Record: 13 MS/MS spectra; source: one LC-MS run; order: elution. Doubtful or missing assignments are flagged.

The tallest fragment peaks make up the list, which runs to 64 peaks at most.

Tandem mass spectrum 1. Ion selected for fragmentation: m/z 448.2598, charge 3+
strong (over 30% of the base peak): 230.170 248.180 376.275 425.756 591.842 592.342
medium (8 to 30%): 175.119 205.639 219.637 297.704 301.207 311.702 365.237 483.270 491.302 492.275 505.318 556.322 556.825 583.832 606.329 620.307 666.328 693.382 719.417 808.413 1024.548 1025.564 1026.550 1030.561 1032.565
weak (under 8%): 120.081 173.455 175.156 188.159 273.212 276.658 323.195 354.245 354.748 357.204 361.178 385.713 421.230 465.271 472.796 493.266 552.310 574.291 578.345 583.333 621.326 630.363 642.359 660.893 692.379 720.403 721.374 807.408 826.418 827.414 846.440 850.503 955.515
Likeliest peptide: unassigned

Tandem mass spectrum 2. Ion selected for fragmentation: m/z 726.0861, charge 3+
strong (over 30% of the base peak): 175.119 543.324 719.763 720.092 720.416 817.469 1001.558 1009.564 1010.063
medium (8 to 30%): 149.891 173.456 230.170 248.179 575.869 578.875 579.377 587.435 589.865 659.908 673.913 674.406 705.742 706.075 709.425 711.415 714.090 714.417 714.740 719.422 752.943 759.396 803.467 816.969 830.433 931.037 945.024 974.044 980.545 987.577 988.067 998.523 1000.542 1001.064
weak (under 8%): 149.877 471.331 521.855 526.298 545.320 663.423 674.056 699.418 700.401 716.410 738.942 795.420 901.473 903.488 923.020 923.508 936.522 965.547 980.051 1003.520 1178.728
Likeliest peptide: unassigned

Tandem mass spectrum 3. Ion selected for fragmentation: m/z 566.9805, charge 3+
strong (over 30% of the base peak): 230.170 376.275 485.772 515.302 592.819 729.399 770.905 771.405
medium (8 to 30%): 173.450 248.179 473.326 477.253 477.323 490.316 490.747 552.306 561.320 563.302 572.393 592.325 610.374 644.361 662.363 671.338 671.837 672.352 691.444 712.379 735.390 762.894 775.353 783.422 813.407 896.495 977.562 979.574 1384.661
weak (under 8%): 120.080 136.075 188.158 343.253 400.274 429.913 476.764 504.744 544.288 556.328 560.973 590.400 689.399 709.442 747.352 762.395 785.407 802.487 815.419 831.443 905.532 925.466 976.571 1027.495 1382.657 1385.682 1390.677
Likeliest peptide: (+229.16)-GLDVDQETLTK(+229.16), carrying a sodium ion in place of a proton (+21.982 Da) at an undetermined site, 90%
Peak assignments: 230.170 whole tag, 376.275 y1, 400.274 b2, 476.764 y6-18^2, 477.323 y2, 485.772 y6^2, 515.302 b3, 560.973 precursor-18^3, 572.393 y3-18, 590.400 y3, 592.819 y8^2, 729.399 b5

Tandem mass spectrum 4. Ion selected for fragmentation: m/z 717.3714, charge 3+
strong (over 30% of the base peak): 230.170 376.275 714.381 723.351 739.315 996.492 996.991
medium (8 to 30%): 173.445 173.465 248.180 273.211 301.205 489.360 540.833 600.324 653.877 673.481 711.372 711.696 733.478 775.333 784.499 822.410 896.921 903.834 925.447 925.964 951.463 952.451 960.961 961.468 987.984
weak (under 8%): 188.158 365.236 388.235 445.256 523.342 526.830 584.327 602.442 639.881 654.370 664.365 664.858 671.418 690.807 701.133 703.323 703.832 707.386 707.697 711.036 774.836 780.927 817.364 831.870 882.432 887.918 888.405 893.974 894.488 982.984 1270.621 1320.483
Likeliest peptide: (+229.16)-ASGYDVESSASGDAILK(+229.16), carrying a sodium ion in place of a proton (+21.982 Da) at an undetermined site, 90%
Peak assignments: 230.170 whole tag, 273.211 a1, 301.205 b1, 376.275 y1, 388.235 b2, 445.256 b3, 489.360 y2, 600.324 y10^2, 602.442 y3, 664.858 y11^2, 673.481 y4, 711.372 precursor-18^3, 711.696 precursor-17^3, 714.381 y12^2, 723.351 b5, 822.410 b6, 925.447 y16^2, 951.463 b7

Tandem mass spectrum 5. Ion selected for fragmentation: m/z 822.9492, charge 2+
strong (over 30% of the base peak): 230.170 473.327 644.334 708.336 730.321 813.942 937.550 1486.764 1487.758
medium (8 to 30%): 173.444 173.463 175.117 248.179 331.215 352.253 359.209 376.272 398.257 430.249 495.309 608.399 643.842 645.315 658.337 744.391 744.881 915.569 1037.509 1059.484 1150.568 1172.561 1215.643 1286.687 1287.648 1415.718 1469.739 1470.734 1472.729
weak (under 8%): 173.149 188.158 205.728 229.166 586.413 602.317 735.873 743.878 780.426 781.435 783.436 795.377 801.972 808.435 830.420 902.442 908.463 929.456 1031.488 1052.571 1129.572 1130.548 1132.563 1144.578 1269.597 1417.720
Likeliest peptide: (+229.16)-EAYDSIEIPK(+229.16), carrying a sodium ion in place of a proton (+21.982 Da) at an undetermined site, 90%
Peak assignments: 230.170 whole tag, 331.215 a1, 359.209 b1, 376.272 y1, 430.249 b2, 473.327 y2, 586.413 y3, 643.842 y9^2, 708.336 b4, 795.377 b5, 813.942 precursor-18^2, 908.463 b6, 937.550 y6, 1031.488 a7, 1052.571 y7, 1059.484 b7, 1172.561 b8, 1215.643 y8, 1269.597 b9, 1286.687 y9

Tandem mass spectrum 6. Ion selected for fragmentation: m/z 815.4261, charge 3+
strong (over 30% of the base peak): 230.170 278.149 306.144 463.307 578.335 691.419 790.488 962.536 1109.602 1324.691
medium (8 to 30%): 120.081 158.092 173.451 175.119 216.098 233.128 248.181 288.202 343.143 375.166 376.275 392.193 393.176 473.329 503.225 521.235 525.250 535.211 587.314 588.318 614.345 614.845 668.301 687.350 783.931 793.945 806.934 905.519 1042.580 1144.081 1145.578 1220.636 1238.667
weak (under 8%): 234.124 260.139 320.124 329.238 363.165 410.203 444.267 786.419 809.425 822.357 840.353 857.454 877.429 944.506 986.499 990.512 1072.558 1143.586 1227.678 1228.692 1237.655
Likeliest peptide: (+229.16)-VDENVAETEPPK(+229.16)WWER via the M+1 peak, 80%
Peak assignments: 158.092 y1-17, 175.119 y1, 230.170 whole tag, 329.238 b1, 444.267 b2, 614.345 y7^2, 614.845 y7^2+i, 687.350 b4, 786.419 b5, 809.425 precursor-17^3, 857.454 b6, 986.499 b7, 1227.678 y7, 1228.692 y7+i

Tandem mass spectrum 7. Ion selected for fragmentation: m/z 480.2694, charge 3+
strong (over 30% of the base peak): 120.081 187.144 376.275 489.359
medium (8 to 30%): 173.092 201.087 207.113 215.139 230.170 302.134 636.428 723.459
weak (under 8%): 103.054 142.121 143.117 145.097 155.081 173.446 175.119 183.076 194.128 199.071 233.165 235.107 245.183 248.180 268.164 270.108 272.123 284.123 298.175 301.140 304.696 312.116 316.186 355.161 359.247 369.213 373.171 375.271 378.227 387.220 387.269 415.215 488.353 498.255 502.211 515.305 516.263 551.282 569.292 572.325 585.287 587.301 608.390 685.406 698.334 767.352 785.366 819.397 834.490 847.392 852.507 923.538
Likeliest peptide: TLTAEAESFLK(+229.16), 99%
Peak assignments: 120.081 immonium F, 145.097 int(TA-28), 155.081 int(TA-18), 173.092 int(TA), 183.076 int(AE-18), 187.144 a2, 201.087 int(AE), 207.113 int(SF-28), 215.139 b2, 230.170 whole tag, 235.107 int(SF), 245.183 y2^2, 272.123 int(AEA), 284.123 int(TAE-18), 298.175 b3-18, 302.134 int(TAE), 316.186 b3, 359.247 y1-17, 369.213 b4-18, 373.171 int(TAEA), 376.275 y1, 387.220 b4, 415.215 int(LTAE), 489.359 y2, 498.255 b5-18, 516.263 b5, 569.292 b6-18, 587.301 b6, 636.428 y3, 698.334 b7-18, 723.459 y4, 785.366 b8-18, 834.490 y5-18, 852.507 y5, 923.538 y6

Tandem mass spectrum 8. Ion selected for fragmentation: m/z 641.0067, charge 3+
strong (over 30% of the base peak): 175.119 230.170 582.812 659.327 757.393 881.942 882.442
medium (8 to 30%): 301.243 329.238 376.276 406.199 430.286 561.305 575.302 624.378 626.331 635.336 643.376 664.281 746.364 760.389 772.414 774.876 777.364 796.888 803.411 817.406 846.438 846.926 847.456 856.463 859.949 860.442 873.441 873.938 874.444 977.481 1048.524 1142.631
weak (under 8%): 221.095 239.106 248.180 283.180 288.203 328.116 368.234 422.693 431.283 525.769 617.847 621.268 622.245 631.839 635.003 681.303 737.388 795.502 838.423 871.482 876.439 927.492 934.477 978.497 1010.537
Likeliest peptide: not identified

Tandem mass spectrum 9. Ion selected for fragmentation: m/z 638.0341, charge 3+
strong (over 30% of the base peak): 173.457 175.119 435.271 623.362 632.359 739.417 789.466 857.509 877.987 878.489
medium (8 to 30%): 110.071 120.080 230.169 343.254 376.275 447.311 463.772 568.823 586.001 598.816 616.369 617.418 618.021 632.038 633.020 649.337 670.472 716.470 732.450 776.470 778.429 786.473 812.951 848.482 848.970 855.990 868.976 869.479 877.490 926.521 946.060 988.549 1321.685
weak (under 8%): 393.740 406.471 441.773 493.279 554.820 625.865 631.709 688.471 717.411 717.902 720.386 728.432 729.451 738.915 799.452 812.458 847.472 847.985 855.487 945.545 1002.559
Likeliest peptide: unassigned

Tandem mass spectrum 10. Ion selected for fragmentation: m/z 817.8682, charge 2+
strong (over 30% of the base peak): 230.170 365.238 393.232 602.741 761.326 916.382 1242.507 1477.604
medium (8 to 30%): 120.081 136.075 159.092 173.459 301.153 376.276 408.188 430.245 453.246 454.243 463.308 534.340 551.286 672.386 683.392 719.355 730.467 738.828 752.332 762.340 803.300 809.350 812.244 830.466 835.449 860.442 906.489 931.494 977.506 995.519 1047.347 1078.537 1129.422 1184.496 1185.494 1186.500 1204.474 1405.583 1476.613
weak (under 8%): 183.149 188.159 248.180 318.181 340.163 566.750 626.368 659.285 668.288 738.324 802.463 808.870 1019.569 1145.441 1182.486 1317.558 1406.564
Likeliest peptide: (+229.16)-YPGGDC(+57.02)TSDIWI, carrying a sodium ion in place of a proton (+21.982 Da) at an undetermined site, 40%
Peak assignments: 136.075 immonium Y, 159.092 immonium W, 230.170 whole tag, 318.181 y2, 365.238 a1, 393.232 b1, 719.355 b5, 808.870 precursor-18^2, 809.350 precursor-17^2, 916.382 y7, 1204.474 b9, 1242.507 y11, 1317.558 b10

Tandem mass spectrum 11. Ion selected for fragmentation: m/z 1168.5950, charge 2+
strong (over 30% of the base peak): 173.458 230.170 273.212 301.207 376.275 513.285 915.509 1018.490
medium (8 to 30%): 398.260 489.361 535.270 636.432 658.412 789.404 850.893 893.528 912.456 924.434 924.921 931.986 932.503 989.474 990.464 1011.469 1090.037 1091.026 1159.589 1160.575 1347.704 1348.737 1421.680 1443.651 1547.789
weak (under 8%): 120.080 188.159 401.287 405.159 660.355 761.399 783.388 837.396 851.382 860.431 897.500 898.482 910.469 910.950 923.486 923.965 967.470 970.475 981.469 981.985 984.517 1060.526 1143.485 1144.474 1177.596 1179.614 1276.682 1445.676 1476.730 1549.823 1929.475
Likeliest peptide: (+229.16)-APDFEAEAVFDQEFIK(+229.16) and a sodium ion in place of a proton (+21.982 Da), position not fixed by the fragments, 90%
Peak assignments: 120.080 immonium F, 230.170 whole tag, 273.212 a1, 301.207 b1, 376.275 y1, 398.260 b2, 489.361 y2, 513.285 b3, 636.432 y3, 660.355 b4, 761.399 a5, 789.404 b5, 860.431 b6, 897.500 y5-18, 898.482 y5-17, 912.456 y13^2, 915.509 y5, 989.474 b7, 1018.490 y15^2, 1060.526 b8, 1159.589 b9, 1160.575 y7-17, 1177.596 y7, 1276.682 y8, 1347.704 y9, 1421.680 b11, 1476.730 y10, 1547.789 y11

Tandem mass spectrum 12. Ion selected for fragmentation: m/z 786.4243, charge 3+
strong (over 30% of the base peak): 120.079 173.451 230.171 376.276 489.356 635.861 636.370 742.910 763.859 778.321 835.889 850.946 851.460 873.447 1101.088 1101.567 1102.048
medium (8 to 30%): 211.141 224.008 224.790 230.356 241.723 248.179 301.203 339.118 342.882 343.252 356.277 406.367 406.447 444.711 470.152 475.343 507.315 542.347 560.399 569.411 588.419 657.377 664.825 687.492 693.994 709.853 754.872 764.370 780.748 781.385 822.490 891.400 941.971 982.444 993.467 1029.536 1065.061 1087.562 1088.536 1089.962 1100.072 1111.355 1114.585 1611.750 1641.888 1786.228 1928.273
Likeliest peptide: (+229.16)-AIQDTDVDAFVEDVLVK(+229.16) + a sodium ion in place of a proton (+21.982 Da) (site open), 90%
Peak assignments: 120.079 immonium F, 230.171 whole tag, 301.203 b1, 376.276 y1, 475.343 y2, 542.347 b3, 588.419 y3, 635.861 y9^2, 657.377 b4, 687.492 y4, 742.910 y11^2, 780.748 precursor-17^3, 850.946 y13^2, 873.447 b6

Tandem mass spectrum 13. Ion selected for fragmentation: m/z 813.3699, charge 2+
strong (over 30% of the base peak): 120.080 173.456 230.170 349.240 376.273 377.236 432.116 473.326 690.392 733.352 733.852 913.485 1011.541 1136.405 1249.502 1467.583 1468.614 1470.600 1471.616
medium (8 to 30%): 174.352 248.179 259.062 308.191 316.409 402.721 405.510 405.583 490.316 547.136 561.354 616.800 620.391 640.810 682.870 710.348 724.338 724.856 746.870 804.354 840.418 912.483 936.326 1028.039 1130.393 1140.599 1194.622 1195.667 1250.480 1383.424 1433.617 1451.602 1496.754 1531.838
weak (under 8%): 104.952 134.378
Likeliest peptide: no confident match

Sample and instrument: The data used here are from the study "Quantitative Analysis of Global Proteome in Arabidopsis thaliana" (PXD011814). The material is from Arabidopsis thaliana. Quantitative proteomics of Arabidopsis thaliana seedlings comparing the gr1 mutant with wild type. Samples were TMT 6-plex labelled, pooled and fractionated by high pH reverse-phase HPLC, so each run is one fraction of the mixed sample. Liquid nitrogen grinding, urea lysis, TCA precipitation, trypsin digestion, TMT 6-plex labelling, high pH RP-HPLC into 18 fractions, nanoLC-MS/MS on Q Exactive with EASY-nLC 1000. The sample: material: seedling. Enzyme: trypsin. Peptides were fragmented with HCD and the spectra were recorded on Q Exactive.